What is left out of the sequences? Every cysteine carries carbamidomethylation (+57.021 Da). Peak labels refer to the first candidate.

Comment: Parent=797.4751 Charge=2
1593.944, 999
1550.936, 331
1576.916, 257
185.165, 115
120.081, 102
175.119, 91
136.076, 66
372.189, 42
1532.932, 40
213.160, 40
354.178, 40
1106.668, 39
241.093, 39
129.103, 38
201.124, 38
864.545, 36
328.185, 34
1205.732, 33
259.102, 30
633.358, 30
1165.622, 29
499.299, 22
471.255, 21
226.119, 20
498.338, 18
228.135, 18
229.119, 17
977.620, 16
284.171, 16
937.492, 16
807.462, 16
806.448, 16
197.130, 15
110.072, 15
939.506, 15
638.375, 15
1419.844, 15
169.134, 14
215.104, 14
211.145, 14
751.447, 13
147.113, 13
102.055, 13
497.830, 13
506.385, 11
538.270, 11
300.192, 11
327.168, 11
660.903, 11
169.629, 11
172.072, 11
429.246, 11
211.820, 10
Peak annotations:
y1 175.119
y4 499.299
y8(2+) 497.830
b1 172.072
b2 259.102
b3 372.189
b4 471.255
b12 1419.844
y5-NH3 638.375
y6-NH3 751.447
y7-NH3 864.545
y8-NH3 977.620
y9-NH3 1106.668
y10-NH3 1205.732
b2-H2O 241.093
b3-H2O 354.178
prec 1593.944
imm. E 102.055
Proposed sequence: (carb)-QSLVELLIRPVQR (0.90)
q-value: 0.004
From protein: Protein ECT2 (ECT2, Q9H8V3)
Position in protein: 587-599
Protein's organism: Homo sapiens
Precursor neutral mass: 1592.936 Da

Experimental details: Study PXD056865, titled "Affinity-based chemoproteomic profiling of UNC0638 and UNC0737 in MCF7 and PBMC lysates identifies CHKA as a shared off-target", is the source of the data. Sample organism: Homo sapiens. Sample details: strain: MCF7; material: whole cell lysate; extract: affinity pull-down on immobilised UNC0965 (biotinylated UNC0638). The proteins had been digested by trypsin. The spectra were recorded on Q Exactive. Note that fragments of known charge are reported as if singly charged.